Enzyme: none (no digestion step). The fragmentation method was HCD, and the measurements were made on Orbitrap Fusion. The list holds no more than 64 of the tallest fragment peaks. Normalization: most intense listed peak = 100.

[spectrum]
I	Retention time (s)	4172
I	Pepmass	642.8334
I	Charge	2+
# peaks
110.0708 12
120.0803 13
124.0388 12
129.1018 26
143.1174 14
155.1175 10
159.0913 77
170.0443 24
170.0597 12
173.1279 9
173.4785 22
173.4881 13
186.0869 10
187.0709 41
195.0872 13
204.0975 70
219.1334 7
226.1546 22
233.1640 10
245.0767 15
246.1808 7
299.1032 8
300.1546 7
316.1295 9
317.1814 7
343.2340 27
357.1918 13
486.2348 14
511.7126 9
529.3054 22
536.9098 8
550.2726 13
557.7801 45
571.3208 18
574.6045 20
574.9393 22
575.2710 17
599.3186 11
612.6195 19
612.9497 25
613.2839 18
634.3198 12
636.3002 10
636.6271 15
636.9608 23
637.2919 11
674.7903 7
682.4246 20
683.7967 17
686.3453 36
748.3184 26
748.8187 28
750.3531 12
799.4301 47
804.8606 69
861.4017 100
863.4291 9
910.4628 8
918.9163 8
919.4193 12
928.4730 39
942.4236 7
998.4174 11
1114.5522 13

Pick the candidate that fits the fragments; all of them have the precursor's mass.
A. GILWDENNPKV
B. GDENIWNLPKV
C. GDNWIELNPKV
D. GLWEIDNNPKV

Option: D; peptide: GLWEIDNNPKV. Looking at matched b and y ions, we get 6 for A, 3 for B, 3 for C and 12 for D.

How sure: 0.99
Peak assignments:
143.1174,a2
159.0913,imm(W)
246.1808,y2
343.2340,y3
357.1918,b3
486.2348,b4
557.7801,y9^2
571.3208,y5
599.3186,b5
634.3198,p-NH3^2
686.3453,y6
799.4301,y7
910.4628,y8-H2O
928.4730,y8
942.4236,b8
1114.5522,y9